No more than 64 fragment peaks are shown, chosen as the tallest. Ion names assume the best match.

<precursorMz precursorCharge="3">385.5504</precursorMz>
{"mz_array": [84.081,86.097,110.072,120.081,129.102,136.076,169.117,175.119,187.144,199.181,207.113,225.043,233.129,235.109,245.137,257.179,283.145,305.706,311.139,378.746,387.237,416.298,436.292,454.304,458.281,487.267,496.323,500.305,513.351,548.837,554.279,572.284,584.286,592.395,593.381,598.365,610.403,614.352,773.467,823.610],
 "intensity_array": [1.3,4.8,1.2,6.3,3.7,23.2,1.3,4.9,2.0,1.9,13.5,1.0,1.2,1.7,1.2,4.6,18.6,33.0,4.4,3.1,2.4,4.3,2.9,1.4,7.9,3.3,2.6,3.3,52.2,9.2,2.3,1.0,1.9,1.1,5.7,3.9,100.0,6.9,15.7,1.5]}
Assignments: y_1 (175.119); y_3 (416.298); y_4 (513.351); y_4++ (257.179); y_5 (610.403); y_5++ (305.706); y_6 (773.467); y_6++ (387.237); b_2 (235.109); y_4-NH3 (496.323); y_5-NH3 (593.381); a_2 (207.113); internal-YF-CO (283.145); internal-YF (311.139); internal-PPLK (436.292); immonium K-NH3 (84.081); immonium L/I (86.097); immonium F (120.081); immonium Y (136.076)
Candidate peptides:
#1 AYFYPPLKR [almost certain, 99%]
Modified residues: none; Elemental formula: C58H83N13O12; Mass error: +0.8 ppm; Cleavages seen: 6 of 8; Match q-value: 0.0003; Source protein: Integrin-binding sialoprotein (Ibsp, Q61711); Protein's organism: Mus musculus; Neutral mass: 1153.629 Da; Residues the ladder does not order: A1-Y2, L7-K8

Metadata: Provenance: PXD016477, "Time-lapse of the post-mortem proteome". Sample species: Mus musculus. Digested with trypsin. For these measurements the instrument was Q Exactive.